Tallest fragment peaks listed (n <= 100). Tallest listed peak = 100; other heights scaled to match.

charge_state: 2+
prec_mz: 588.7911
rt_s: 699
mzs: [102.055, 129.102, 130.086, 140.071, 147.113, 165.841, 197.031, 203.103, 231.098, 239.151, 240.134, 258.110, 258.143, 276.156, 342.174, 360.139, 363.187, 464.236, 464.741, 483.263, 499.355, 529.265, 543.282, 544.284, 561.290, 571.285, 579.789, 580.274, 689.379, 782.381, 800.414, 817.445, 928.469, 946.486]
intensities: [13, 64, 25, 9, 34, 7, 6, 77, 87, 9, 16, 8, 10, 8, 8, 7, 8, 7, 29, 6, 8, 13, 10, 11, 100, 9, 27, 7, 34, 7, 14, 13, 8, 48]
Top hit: TEEQKPTSEK
How sure: 0.99
Mods: none
Theoretical neutral mass: 1175.5670 Da
Precursor mass error: +0.6 ppm
Explained intensity: 87%
Backbone bonds with an ion: 8 of 9
Protein match: Signal peptidase I (sipS2, P41025)
Protein's organism: Bacillus amyloliquefaciens
Observed mass: 1175.568 Da
Ion assignments: y5 561.290, b2 231.098, a2 203.103, y1-H2O 129.102, y8 946.486, y6 689.379, y1 147.113, y8-H2O^2+ 464.741, precursor-H2O^2+ 579.789, y1-NH3 130.086, y7-NH3 800.414, y7 817.445, imm(E) 102.055, y9-H2O^2+ 529.265, y2-H2O 258.143, y5-H2O 543.282, y8-H2O 928.469, internal EQ 258.110, y2 276.156, y3 363.187, y4 464.236, b3 360.139, precursor-NH3^2+ 580.274

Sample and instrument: The analysed material came from Bacillus amyloliquefaciens. Sample details: strain: Ba168 (CGMCC 6462); material: culture supernatant proteins; medium: inorganic nitrogen medium (glucose, ammonium sulfate); time: 72 h; extract: ammonium sulfate precipitate, tryptic digest. The digesting enzyme was trypsin. Analysis was carried out on Q Exactive.